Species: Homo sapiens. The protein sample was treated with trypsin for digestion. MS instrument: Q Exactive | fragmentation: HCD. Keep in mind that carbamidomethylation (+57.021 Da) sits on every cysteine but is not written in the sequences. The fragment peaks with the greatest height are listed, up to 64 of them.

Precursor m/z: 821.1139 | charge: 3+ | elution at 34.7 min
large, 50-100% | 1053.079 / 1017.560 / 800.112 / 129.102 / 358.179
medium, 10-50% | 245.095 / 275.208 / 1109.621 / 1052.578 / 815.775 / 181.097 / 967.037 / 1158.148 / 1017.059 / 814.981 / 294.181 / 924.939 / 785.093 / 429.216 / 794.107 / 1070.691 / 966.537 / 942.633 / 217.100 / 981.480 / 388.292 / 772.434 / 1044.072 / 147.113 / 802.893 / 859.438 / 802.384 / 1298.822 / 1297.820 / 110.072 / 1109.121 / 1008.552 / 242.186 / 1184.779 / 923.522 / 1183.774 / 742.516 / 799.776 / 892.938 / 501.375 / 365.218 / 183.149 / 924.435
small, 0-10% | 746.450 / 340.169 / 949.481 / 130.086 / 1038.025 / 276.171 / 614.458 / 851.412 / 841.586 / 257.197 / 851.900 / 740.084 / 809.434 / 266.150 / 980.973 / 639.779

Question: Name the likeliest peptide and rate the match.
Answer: M[+15.9949]PLATSTDHGHNLQTVQLLIKK [99%]

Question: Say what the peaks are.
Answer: 110.072 = imm(H) | 129.102 = y1-H2O | 130.086 = y1-NH3 | 147.113 = y1 | 181.097 = b2-CH4SO | 217.100 = a2 | 242.186 = internal IK | 245.095 = b2 | 257.197 = y2-H2O | 275.208 = y2 | 294.181 = b3-CH4SO | 340.169 = b3-H2O | 358.179 = b3 | 365.218 = b4-CH4SO | 388.292 = y3 | 429.216 = b4 | 501.375 = y4 | 614.458 = y5 | 639.779 = b12++ | 742.516 = y6 | 746.450 = y13++ | 799.776 = prec-CH4SO+++ | 814.981 = y14++ | 841.586 = y7 | 851.900 = b16-NH3++ | 924.435 = b17++ | 942.633 = y8 | 966.537 = y17++ | 967.037 = y17++ isotope | 980.973 = b18++ | 981.480 = b18++ isotope | 1008.552 = y18-NH3++ | 1017.059 = y18++ | 1044.072 = y19-NH3++ | 1052.578 = y19++ | 1070.691 = y9 | 1109.121 = y20++ | 1183.774 = y10 | 1184.779 = y10 isotope | 1297.820 = y11 | 1298.822 = y11 isotope